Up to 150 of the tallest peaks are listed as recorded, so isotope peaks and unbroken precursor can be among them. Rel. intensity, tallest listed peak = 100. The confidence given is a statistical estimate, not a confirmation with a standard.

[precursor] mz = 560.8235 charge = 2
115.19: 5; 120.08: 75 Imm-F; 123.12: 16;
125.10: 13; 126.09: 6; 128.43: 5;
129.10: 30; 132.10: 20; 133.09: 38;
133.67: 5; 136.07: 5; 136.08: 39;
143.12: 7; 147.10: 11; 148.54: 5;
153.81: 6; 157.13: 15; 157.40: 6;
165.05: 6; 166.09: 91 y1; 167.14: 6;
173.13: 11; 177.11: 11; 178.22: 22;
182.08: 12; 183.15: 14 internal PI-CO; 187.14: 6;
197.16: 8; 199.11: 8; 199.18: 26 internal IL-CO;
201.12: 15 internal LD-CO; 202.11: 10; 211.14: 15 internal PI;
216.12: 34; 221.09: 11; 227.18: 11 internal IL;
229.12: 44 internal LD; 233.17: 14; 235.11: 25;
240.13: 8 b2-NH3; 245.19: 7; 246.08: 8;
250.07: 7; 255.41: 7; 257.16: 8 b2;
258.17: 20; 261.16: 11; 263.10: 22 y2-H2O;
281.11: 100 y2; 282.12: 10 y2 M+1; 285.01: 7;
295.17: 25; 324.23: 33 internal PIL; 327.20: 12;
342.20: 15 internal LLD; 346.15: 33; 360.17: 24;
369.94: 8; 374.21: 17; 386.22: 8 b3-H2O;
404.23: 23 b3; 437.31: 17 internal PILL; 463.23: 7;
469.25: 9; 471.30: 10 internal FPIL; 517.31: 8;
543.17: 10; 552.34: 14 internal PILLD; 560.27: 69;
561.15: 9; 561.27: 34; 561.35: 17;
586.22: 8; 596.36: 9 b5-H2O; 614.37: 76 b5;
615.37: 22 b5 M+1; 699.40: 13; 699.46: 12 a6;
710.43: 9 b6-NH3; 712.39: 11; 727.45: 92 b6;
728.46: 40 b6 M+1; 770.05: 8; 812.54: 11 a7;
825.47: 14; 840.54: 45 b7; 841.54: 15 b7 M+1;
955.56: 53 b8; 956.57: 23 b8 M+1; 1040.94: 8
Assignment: KQFPILLDF, high, 99%
PTMs: none
Chemical formula: C56H85N11O13
Calculated monoisotopic mass: 1119.6328 Da
Error: -0.3 ppm
Explained intensity: 54%
Protein's organism: Homo sapiens
Neutral mass: 1119.632 Da
Order not shown by the fragments: K1-Q2, P4-I5

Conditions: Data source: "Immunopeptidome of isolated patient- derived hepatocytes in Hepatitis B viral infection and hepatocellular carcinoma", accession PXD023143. The biological material was derived from Homo sapiens. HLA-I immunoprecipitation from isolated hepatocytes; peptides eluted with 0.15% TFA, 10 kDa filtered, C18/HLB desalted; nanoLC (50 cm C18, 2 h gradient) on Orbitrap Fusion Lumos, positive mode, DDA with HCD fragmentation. The spectra come from peptides that were not subjected to protease digestion. Spectra were recorded on Orbitrap Fusion Lumos using HCD fragmentation.